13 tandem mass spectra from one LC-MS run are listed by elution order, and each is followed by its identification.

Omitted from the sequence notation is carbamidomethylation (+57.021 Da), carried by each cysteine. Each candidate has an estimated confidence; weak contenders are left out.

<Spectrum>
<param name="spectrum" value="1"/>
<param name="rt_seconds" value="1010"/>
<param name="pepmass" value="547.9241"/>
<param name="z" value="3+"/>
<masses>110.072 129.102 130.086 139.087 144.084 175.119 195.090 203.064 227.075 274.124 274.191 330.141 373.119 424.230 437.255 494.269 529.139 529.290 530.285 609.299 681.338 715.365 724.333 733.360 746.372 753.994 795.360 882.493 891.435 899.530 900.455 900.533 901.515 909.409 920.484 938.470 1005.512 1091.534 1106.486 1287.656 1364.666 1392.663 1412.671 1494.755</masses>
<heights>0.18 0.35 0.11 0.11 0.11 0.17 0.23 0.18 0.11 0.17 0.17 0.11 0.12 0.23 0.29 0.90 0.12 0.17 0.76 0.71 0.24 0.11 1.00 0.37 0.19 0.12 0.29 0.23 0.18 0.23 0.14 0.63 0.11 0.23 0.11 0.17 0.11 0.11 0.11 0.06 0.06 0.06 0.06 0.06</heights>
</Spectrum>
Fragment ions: 175.119 is y1 +R | 274.191 is y2 +V | 437.255 is y3 +Y | 494.269 is y4 +G | 609.299 is y5 +D | 724.333 is y6 +D | 795.360 is y7 +A | 909.409 is y8 +N | 733.360 is b6
Candidate: TKECTLNADDGYVR
Estimated confidence: high
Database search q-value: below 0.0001

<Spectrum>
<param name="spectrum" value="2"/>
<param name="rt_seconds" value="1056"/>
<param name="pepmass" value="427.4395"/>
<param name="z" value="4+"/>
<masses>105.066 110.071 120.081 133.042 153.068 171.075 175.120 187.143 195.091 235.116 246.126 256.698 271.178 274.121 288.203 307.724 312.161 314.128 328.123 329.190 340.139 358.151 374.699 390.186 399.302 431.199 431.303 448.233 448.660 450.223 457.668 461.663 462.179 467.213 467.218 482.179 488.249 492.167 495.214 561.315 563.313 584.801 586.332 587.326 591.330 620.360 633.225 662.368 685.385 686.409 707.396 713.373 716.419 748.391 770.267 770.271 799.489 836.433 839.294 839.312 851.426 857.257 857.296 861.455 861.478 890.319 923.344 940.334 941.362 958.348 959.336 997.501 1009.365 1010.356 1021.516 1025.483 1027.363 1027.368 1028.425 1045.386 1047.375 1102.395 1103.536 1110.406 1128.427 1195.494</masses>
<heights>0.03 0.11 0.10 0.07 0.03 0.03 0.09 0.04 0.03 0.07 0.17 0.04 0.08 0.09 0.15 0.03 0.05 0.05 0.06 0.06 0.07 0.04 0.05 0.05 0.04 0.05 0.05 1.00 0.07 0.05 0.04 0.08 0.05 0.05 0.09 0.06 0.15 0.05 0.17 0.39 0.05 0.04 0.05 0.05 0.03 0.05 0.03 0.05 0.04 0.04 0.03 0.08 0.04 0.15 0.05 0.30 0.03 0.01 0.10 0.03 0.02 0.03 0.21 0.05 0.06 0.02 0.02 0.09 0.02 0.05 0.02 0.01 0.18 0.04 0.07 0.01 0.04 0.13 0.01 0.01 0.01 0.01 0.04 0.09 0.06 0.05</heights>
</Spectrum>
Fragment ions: 175.120 is y1 +R | 288.203 is y2 +L | 448.233 is y3 +C | 561.315 is y4 +L | 662.368 is y5 +T | 195.091 is b2 +HG | 358.151 is b3 +Y | 495.214 is b4 +H | 328.123 is b5^2 +C | 770.267 is b6 +D | 857.296 is b7 +S | 958.348 is b8 +T | 1045.386 is b9 +S | 271.178 is y2-NH3 | 431.199 is y3-NH3 | 1195.494 is y10-NH3 | 340.139 is b3-H2O | 839.294 is b7-H2O | 940.334 is b8-H2O | 1027.368 is b9-H2O | 1128.427 is b10-H2O | 467.213 is a4 | 246.126 is internal LC-CO | 274.121 is internal LC | 110.071 is Imm-H | 133.042 is Imm-C(cam)
Candidate: HGYHCDSTSTLCLR
Estimated confidence: high
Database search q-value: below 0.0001

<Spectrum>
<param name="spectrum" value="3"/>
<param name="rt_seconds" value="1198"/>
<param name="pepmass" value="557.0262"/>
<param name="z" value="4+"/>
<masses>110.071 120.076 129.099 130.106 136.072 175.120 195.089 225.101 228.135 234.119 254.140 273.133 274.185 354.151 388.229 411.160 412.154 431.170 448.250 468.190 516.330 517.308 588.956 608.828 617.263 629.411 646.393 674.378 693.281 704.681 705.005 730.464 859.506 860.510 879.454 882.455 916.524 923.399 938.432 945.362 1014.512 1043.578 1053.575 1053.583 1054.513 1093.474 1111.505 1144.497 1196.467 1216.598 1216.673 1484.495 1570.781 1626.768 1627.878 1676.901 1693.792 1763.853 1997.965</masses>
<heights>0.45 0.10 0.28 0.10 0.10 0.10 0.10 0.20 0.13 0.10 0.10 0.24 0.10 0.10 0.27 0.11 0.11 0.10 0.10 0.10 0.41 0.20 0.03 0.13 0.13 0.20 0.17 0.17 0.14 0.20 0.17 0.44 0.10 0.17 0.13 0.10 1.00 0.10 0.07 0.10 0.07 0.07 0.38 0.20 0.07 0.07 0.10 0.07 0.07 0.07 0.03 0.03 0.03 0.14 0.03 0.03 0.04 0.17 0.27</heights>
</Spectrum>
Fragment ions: 175.120 is y1 +R | 274.185 is y2 +V | 388.229 is y3 +N | 516.330 is y4 +K | 629.411 is y5 +I | 730.464 is y6 +T | 859.506 is y7 +E | 916.524 is y8 +G | 1053.583 is y9 +H | 608.828 is y10^2 +Y | 1763.853 is y15 | 1997.965 is y17 +FS | 704.681 is y18^3 +N | 228.135 is b2 +LN | 195.089 is internal HG | 225.101 is internal SH | 110.071 is Imm-H
Candidate: LNFSHGSHEYHGETIKNVR
Estimated confidence: high
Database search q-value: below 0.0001

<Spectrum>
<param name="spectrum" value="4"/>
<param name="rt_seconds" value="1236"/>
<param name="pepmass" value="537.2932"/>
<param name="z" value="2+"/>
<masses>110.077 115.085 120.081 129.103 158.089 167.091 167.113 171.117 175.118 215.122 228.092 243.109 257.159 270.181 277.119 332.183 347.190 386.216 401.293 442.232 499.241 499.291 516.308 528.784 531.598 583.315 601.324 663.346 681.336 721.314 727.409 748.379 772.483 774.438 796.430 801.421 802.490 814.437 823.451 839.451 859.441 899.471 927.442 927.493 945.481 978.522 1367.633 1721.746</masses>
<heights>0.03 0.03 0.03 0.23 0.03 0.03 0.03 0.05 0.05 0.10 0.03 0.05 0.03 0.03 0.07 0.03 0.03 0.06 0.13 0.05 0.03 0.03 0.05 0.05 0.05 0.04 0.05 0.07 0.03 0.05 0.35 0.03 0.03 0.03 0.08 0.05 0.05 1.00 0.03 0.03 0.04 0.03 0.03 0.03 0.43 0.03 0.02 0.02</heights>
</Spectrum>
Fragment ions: 175.118 is y1 +R | 401.293 is y3 +IL | 516.308 is y4 +D | 727.409 is y6 +PN | 814.437 is y7 +S | 945.481 is y8 +M | 899.471 is b8 | 499.291 is y4-NH3 | 796.430 is y7-H2O | 528.784 is precursor-NH3^2
Candidate: KMSPNDILR
Estimated confidence: high
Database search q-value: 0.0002

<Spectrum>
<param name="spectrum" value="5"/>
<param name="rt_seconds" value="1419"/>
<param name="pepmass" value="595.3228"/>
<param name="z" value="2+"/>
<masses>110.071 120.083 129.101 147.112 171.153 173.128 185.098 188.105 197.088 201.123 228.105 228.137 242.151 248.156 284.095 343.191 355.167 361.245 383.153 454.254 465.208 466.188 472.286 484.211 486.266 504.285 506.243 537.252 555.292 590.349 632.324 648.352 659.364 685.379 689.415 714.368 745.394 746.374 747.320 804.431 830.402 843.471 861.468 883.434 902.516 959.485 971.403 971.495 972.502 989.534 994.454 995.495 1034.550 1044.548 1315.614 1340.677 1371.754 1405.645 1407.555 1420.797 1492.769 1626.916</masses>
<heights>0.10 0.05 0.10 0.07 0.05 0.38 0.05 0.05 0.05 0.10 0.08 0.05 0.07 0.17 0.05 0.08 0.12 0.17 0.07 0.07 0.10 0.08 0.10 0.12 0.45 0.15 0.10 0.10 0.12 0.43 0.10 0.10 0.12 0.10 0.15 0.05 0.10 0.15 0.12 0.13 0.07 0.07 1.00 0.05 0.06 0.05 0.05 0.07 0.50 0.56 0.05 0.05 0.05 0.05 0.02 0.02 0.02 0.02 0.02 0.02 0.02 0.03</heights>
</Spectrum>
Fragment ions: 147.112 is y1 +K | 248.156 is y2 +T | 361.245 is y3 +L | 590.349 is y5 +TQ | 689.415 is y6 +V | 804.431 is y7 +D | 861.468 is y8 +G | 989.534 is y9 +Q | 201.123 is b2 +TV | 129.101 is y1-H2O | 472.286 is y4-NH3 | 843.471 is y8-H2O | 972.502 is y9-NH3 | 486.266 is y9-H2O^2 | 484.211 is b5-NH3 | 173.128 is a2 | 242.151 is internal QL
Candidate: TVQGDVTQLTK
Estimated confidence: high
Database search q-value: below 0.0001

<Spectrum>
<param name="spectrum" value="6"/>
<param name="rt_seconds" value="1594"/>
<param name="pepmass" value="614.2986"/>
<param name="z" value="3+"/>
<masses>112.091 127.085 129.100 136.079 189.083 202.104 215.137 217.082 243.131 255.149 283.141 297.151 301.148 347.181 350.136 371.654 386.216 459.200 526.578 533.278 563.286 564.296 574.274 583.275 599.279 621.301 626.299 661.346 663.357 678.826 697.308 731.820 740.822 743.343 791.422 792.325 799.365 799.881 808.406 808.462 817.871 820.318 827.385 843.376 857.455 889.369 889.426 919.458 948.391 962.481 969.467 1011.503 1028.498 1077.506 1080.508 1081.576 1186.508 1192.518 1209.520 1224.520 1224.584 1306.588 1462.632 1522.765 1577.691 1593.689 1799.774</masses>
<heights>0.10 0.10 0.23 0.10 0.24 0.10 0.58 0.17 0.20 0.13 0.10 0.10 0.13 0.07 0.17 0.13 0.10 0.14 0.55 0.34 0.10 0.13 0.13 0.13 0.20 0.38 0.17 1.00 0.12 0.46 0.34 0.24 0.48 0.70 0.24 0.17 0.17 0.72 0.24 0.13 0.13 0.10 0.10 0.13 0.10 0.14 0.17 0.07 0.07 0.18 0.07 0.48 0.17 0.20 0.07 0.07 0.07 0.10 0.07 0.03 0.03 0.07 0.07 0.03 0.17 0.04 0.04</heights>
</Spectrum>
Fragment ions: 799.365 is y6 | 1028.498 is y8 +TQ | 621.301 is y10^2 +GR | 678.826 is y11^2 +D | 743.343 is y12^2 +E | 799.881 is y13^2 +I | 243.131 is b2 +EI | 1224.584 is y10-NH3 | 215.137 is a2 | 386.216 is internal RTQ
Candidate: EIIEDGRTQVTYCTR
Estimated confidence: fairly high
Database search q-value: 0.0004

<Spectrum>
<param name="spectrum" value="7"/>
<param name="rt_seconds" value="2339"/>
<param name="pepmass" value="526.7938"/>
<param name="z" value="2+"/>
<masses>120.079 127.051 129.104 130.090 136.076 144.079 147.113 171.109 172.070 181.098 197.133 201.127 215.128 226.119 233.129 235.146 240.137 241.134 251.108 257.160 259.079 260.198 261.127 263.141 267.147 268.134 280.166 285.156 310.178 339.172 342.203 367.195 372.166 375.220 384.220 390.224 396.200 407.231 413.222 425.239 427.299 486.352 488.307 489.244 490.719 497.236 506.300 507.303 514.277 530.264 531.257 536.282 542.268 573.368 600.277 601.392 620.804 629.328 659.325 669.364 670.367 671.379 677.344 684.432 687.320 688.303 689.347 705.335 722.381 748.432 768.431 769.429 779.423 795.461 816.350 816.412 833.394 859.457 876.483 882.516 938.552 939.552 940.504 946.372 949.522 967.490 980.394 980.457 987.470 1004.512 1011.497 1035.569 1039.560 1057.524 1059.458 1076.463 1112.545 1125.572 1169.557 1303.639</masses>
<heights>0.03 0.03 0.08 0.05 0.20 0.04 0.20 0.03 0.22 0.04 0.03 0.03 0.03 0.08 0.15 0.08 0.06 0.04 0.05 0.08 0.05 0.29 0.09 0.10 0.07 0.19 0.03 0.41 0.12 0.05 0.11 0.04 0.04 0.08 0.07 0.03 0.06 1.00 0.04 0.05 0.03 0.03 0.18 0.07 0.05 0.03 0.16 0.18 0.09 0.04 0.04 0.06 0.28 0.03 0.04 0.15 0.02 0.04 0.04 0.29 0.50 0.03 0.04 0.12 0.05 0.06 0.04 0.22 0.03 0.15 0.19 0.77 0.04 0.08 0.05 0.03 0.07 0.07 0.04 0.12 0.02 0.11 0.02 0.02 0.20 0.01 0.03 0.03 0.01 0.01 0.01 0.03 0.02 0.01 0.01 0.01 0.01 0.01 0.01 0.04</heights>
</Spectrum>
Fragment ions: 147.113 is y1 +K | 310.178 is y2 +Y | 407.231 is y3 +P | 506.300 is y4 +V | 669.364 is y5 +Y | 768.431 is y6 +V | 172.070 is b2 +NG | 285.156 is b3 +L | 129.104 is y1-H2O | 267.147 is b3-H2O | 367.195 is b4-NH3 | 530.264 is b5-NH3 | 629.328 is b6-NH3 | 144.079 is a2 | 257.160 is a3 | 136.076 is Imm-Y
Candidate: NGLVYVPYK
Estimated confidence: high
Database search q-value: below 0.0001

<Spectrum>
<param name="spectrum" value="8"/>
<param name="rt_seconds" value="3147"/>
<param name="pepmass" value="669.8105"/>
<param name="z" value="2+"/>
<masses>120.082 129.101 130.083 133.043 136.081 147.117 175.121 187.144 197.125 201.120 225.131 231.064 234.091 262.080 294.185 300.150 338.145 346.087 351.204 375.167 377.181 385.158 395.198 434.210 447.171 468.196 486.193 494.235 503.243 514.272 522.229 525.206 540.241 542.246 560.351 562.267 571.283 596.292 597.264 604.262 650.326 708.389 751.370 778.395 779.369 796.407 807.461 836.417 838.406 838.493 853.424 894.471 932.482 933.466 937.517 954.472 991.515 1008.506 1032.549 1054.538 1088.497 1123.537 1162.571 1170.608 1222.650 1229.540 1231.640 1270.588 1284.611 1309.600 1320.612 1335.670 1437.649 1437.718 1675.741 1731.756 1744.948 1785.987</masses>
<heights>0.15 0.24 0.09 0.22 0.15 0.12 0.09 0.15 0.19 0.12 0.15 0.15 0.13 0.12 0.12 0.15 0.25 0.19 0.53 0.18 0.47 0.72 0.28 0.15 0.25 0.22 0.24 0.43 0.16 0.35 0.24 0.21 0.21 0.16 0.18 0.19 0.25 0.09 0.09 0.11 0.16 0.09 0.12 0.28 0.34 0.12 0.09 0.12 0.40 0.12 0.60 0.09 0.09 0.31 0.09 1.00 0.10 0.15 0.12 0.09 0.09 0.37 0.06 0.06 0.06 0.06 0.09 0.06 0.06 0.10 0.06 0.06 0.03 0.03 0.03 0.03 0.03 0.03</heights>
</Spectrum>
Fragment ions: 294.185 is y2 +FK | 351.204 is y3 +G | 514.272 is y4 +Y | 571.283 is y5 +G | 796.407 is y7 +QP | 853.424 is y8 +G | 954.472 is y9 +T | 385.158 is b3 +[-17.0265]-QLC | 486.193 is b4 +T | 129.101 is y1-H2O | 779.369 is y7-NH3 | 468.196 is b4-H2O | 525.206 is b5-H2O | 197.125 is a2 | 375.167 is internal PGYG | 447.171 is internal CTGQ | 120.082 is Imm-F | 133.043 is Imm-C(cam)
Candidate: [-17.0265]-QLCTGQPGYGFK
Estimated confidence: high
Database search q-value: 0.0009

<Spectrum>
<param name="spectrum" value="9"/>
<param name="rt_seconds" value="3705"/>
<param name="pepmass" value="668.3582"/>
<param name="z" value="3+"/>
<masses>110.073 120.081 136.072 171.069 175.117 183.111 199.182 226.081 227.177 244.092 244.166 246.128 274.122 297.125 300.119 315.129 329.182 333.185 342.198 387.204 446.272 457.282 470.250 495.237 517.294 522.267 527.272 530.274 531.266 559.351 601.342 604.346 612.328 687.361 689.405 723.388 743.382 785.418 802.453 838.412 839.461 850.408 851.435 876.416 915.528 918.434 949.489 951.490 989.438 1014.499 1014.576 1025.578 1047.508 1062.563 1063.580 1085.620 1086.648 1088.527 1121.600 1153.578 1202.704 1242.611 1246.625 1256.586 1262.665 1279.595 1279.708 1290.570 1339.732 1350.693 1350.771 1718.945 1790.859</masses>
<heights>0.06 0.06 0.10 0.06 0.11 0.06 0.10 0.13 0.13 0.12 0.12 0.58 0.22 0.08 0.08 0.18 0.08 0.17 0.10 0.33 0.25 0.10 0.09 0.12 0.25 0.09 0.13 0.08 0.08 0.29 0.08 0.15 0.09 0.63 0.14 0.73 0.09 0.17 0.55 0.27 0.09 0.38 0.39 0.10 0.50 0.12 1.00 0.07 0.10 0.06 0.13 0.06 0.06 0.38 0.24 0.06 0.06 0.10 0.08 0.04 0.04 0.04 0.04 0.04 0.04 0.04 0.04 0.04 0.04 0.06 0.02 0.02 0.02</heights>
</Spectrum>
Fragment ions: 175.117 is y1 +R | 333.185 is y3 +GT | 446.272 is y4 +L | 559.351 is y5 +I | 802.453 is y7 +NE | 915.528 is y8 +L | 1014.576 is y9 +V | 1085.620 is y10 +A | 918.434 is b9 | 495.237 is b10^2 +A | 1088.527 is b11 +V | 785.418 is y7-NH3 | 315.129 is internal NEA | 329.182 is internal GIGT
Candidate: AM[+15.9949]KGIGTNEAVLNEILGTR
Estimated confidence: fairly high
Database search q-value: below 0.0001

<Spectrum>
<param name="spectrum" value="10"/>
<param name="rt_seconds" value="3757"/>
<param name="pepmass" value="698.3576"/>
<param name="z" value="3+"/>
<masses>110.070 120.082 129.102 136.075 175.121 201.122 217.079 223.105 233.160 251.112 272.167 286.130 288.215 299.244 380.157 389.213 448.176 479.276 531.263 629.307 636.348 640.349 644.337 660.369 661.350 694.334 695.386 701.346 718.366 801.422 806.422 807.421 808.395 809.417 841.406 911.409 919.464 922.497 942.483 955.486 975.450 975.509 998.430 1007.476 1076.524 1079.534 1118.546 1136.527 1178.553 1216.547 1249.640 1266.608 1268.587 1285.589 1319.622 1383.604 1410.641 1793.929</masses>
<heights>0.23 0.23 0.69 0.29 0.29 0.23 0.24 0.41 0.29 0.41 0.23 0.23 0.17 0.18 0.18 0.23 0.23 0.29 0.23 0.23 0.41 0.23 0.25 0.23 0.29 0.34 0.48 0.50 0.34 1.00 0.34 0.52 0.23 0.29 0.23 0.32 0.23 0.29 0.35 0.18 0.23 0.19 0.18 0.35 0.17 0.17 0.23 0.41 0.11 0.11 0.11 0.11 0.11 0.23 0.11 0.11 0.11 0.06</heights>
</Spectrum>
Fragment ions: 175.121 is y1 +R | 272.167 is y2 +P | 636.348 is y5 +HNL | 808.395 is y7 +GD | 955.486 is y8 +F | 1118.546 is y9 +Y | 1410.641 is y11 +EY | 975.509 is b8 | 299.244 is a3 | 110.070 is Imm-H | 120.082 is Imm-F | 136.075 is Imm-Y
Candidate: KVVDQIEYYFGDHNLPR
Estimated confidence: fairly high
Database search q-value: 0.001

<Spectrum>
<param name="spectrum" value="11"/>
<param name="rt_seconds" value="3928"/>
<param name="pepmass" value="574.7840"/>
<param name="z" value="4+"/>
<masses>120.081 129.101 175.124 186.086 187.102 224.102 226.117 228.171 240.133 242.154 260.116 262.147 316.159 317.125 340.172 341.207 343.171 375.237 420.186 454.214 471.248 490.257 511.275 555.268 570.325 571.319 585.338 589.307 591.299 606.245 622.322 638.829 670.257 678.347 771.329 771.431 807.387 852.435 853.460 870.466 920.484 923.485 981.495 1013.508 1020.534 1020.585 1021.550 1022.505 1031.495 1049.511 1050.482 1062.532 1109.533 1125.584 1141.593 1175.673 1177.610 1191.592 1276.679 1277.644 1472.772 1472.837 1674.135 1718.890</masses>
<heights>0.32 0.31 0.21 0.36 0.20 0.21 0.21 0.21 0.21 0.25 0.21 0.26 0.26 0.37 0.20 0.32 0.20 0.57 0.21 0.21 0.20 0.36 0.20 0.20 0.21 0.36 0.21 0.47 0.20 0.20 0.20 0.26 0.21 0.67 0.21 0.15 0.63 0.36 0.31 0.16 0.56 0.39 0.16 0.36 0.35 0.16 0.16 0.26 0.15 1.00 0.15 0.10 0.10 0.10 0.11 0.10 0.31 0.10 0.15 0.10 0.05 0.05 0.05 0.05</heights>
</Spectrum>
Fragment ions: 262.147 is y2 +SR | 375.237 is y3 +L | 490.257 is y4 +D | 591.299 is y5 +T | 678.347 is y6 +S | 807.387 is y7 +E | 920.484 is y8 +I | 1049.511 is y9 +E | 1177.610 is y10 +K | 589.307 is y10^2 | 1276.679 is y11 +V | 638.829 is y11^2 | 186.086 is b2 +GQ | 317.125 is b3 +M | 606.245 is b6 +MGT | 1031.495 is y9-H2O | 1472.772 is y13-H2O | 981.495 is y18-H2O^2 | 228.171 is internal VK
Candidate: GQMMGTVTVDVKEIESTDLSR
Estimated confidence: high
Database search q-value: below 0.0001

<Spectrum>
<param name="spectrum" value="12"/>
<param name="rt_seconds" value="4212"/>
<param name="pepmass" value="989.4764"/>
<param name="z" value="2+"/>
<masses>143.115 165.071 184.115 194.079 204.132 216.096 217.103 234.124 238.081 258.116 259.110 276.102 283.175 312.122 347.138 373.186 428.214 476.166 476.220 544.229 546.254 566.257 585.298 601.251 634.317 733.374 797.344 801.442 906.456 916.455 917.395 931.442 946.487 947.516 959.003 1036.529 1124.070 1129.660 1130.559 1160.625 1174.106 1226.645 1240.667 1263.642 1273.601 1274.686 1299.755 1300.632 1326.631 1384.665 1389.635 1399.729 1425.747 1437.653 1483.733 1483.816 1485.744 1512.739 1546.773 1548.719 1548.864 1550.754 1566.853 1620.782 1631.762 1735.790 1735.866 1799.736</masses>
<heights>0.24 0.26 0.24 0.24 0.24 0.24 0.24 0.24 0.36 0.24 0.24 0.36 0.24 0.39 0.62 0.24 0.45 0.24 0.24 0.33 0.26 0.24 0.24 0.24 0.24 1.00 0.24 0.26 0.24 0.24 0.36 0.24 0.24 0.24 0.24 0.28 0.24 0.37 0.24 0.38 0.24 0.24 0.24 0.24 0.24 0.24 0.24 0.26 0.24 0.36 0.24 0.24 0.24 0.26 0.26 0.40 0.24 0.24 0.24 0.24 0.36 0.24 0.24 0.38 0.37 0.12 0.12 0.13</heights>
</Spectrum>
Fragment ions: 204.132 is y2 +GK | 733.374 is y7 | 947.516 is y9 +TL | 1160.625 is y11 +VN | 276.102 is b2 +M[+15.9949]Q | 347.138 is b3 +A | 917.395 is b8 | 1485.744 is y14-NH3
Candidate: M[+15.9949]QAELDNVNTLLSEAEGK
Estimated confidence: fairly high
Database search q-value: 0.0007

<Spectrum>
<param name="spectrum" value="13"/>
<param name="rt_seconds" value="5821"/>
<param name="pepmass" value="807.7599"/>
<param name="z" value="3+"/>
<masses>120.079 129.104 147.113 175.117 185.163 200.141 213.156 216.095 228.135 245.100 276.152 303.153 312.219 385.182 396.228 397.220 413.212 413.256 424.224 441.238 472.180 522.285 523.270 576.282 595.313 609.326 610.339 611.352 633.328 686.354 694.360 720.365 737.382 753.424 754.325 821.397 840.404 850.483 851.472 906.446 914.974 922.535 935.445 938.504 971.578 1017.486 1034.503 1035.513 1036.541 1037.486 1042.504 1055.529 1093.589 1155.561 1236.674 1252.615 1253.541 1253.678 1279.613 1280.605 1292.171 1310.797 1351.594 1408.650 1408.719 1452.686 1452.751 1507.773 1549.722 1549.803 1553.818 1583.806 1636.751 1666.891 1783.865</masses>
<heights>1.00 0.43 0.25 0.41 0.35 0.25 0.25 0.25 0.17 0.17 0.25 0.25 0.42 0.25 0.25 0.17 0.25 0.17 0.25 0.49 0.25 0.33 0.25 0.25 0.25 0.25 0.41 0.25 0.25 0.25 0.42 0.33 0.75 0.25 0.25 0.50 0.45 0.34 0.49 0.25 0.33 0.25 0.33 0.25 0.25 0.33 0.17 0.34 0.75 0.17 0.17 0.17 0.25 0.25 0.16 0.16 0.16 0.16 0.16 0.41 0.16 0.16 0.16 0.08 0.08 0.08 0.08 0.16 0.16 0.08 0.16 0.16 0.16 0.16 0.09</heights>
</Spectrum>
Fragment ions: 147.113 is y1 +K | 276.152 is y2 +E | 522.285 is y4 +VF | 609.326 is y5 +S | 737.382 is y6 +Q | 850.483 is y7 +L | 1036.541 is y9 +DA | 1279.613 is y11 +NE | 1055.529 is y19^2 | 213.156 is b2 +VL | 720.365 is y6-NH3 | 1553.818 is b15-H2O | 1666.891 is b16-H2O | 185.163 is a2 | 413.212 is internal NNLA | 120.079 is Imm-F
Candidate: VLVVNNLAFTANEDALQSVFEK
Estimated confidence: fairly high
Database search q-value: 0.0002

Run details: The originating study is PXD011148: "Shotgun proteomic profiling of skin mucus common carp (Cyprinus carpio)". The sample derives from Cyprinus carpio. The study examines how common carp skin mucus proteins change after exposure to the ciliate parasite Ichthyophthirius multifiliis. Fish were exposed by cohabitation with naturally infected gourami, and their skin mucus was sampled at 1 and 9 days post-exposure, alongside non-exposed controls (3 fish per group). Sample details: material: skin mucus; treatment: Ichthyophthirius multifiliis exposure by cohabitation; time: 1 day post-exposure; group: exposed 1 day. enzyme=trypsin. Acquired on TripleTOF 5600.